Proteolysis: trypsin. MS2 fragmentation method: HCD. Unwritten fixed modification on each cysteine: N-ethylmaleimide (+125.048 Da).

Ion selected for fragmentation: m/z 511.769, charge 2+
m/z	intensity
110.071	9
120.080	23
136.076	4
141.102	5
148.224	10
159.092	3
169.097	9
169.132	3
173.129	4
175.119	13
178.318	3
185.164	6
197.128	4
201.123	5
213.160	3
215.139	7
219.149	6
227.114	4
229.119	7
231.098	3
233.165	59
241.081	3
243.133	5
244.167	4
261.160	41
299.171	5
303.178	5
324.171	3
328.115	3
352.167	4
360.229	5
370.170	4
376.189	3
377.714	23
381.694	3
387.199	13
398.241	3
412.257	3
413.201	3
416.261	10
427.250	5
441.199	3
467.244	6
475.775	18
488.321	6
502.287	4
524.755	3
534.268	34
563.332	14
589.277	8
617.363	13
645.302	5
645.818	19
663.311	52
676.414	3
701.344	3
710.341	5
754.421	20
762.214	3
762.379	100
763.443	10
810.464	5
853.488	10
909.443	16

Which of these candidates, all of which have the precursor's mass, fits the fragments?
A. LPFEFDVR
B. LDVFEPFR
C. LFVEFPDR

(C)
Counting the matched b and y ions gives 2 for A, 4 for B and 9 for C.

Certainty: 99%
Matched peaks:
y6 762.379
a2 233.165
y5 663.311
b2 261.160
y4 534.268
F immonium 120.080
y7 909.443
y3 387.199
y1 175.119
int. VE 229.119
y5-H2O 645.302
b3 360.229
int. VE-CO 201.123
y3-NH3 370.170
int. FVE 376.189
y6 2+ 381.694